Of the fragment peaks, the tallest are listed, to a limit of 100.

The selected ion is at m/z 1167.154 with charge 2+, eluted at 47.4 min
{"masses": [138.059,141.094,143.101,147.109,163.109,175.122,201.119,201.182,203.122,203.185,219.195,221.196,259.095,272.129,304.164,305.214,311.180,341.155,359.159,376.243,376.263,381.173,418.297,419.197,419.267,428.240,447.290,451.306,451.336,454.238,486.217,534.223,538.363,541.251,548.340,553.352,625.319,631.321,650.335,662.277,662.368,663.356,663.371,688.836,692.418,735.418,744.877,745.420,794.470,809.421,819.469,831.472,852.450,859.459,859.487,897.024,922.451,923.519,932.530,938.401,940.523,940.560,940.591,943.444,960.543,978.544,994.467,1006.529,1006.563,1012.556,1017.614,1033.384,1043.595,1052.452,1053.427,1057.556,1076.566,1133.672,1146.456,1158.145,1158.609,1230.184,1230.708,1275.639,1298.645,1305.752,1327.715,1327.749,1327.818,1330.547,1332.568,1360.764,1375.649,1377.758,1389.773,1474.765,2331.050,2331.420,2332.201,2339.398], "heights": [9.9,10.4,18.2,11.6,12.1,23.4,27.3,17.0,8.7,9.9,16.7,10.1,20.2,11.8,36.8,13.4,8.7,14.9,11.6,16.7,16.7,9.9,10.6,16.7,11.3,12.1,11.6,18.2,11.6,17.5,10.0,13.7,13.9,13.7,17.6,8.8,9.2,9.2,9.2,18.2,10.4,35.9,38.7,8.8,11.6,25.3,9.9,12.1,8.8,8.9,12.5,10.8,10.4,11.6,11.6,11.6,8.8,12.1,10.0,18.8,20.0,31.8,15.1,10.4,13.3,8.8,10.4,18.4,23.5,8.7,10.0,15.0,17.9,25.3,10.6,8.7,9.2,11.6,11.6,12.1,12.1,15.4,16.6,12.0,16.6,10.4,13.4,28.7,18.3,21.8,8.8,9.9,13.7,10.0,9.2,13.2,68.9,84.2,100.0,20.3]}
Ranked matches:
1) (itraq8)-AATDPVFPPGIIDVYGIQR (90%)
Mods: an iTRAQ 8-plex tag on the N-terminus
Elemental formula: C101[13C]7H169N26[15N]O30
Explained intensity: 13%
Bond coverage: 8 of 18
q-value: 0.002
Observed mass: 2332.293 Da
Fragment ions: y1 = 175.122; cleaved tag = 305.214; b2 = 447.290; b3 = 548.340; b4 = 663.356; y6 = 735.418; b6 = 859.487; b7 = 1006.563; precursor-H2O^2 = 1158.145; y11 = 1230.708; y12 = 1327.749

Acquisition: The sample under study is from Arachis hypogaea. Sample conditions: run type: fraction series; material: shell; extract: high-pH reversed-phase peptide fraction; itraq channels: mixed treatment conditions. Proteins were cut into peptides with trypsin. Data acquired on TripleTOF 5600.